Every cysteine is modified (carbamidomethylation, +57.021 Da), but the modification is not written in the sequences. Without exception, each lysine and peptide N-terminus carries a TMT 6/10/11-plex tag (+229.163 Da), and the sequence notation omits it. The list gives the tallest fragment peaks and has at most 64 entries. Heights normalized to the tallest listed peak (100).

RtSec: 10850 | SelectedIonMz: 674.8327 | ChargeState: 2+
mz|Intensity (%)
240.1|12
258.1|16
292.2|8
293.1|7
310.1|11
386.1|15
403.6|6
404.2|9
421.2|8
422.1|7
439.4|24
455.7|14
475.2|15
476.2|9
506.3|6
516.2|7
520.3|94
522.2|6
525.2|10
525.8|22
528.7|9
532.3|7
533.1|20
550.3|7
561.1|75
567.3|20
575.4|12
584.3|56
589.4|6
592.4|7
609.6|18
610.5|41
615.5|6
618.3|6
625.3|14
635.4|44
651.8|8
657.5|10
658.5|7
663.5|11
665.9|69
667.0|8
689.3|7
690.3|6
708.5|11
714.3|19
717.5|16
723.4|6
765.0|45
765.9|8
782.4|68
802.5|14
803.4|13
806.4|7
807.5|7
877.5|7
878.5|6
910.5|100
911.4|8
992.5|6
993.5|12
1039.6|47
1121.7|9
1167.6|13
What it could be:
#1 EYLFQEQY, 0.99
Calculated mass: 1347.6550 Da; Protein: Selenocysteine-specific elongation factor (Eefsec, A0A8I6AN39); Residues: 358-365; Observed mass: 1347.651 Da; Peptide ends: one end was not made by the enzyme; Order taken from the database: E1-Y2
What each peak is: 292.2 -> y2-18, 310.1 -> y2, 421.2 -> y3-18, 439.4 -> y3, 522.2 -> b2, 550.3 -> y4-17, 567.3 -> y4, 635.4 -> b3, 665.9 -> p-18^2, 714.3 -> y5, 782.4 -> b4, 910.5 -> b5, 911.4 -> b5 isotope, 1039.6 -> b6, 1167.6 -> b7

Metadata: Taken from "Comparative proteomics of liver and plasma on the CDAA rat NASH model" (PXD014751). Source species: Rattus norvegicus. Sample details: strain: Han Wistar (RjHan:WI); time: 12 weeks on diet; diet: CDAA and CSAA animals mixed in one TMT plex. Enzyme used for proteolysis: trypsin. Fragmentation by CID; spectra measured on Orbitrap Fusion Lumos. Expect fragment mass errors of up to 0.5 m/z.